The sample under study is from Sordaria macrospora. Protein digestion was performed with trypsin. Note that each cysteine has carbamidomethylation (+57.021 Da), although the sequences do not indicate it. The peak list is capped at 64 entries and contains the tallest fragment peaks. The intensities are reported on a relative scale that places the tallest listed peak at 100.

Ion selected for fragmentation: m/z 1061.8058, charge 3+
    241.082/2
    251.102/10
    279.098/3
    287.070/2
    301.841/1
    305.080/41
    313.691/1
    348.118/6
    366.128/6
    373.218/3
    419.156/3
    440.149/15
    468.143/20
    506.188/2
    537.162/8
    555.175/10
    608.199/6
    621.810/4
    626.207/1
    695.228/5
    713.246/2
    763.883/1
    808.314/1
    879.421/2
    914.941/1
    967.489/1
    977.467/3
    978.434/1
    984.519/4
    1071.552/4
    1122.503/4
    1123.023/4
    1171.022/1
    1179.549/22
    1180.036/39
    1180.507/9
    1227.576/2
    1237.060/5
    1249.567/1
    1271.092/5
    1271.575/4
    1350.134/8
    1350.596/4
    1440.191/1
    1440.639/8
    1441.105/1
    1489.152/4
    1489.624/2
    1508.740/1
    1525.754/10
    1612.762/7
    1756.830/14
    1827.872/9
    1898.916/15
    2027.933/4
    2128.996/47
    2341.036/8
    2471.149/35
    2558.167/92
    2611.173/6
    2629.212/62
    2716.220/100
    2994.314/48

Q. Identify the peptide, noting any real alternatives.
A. (+42.01)-M(+15.99)DYSASINDTEAAGSSPWGNSPSSSPRPTR (prob. 0.99)

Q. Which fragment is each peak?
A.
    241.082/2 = b2-64
    251.102/10 = int. YS
    279.098/3 = int. DY
    287.070/2 = b2-18
    301.841/1 = unassigned
    305.080/41 = b2
    313.691/1 = y5^2
    348.118/6 = int. DYS-18
    366.128/6 = int. DYS
    373.218/3 = y3
    419.156/3 = unassigned
    440.149/15 = a3
    468.143/20 = b3
    506.188/2 = unassigned
    537.162/8 = b4-18
    555.175/10 = b4
    608.199/6 = b5-18
    621.810/4 = y12^2
    626.207/1 = b5
    695.228/5 = b6-18
    713.246/2 = b6
    763.883/1 = unassigned
    808.314/1 = b7-18
    879.421/2 = unassigned
    914.941/1 = unassigned
    967.489/1 = y9-17
    977.467/3 = unassigned
    978.434/1 = unassigned
    984.519/4 = y9
    1071.552/4 = y10
    1122.503/4 = y22^2
    1123.023/4 = unassigned
    1171.022/1 = y23-17^2
    1179.549/22 = y23^2
    1180.036/39 = unassigned
    1180.507/9 = unassigned
    1227.576/2 = y24-17^2
    1237.060/5 = unassigned
    1249.567/1 = unassigned
    1271.092/5 = y25-17^2
    1271.575/4 = unassigned
    1350.134/8 = y27-17^2
    1350.596/4 = unassigned
    1440.191/1 = y28^2
    1440.639/8 = unassigned
    1441.105/1 = unassigned
    1489.152/4 = y29-17^2
    1489.624/2 = unassigned
    1508.740/1 = y14-17
    1525.754/10 = y14
    1612.762/7 = y15
    1756.830/14 = y17
    1827.872/9 = y18
    1898.916/15 = y19
    2027.933/4 = y20
    2128.996/47 = y21
    2341.036/8 = y23-17
    2471.149/35 = y24
    2558.167/92 = y25
    2611.173/6 = y26-18
    2629.212/62 = y26
    2716.220/100 = y27
    2994.314/48 = y29

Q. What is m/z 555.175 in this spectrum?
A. That peak, m/z 555.175, is b4: the first 4 residues (MDYS), charge 1+.

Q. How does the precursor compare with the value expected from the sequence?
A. Theoretical m/z 1061.8022; mass error +3.4 ppm.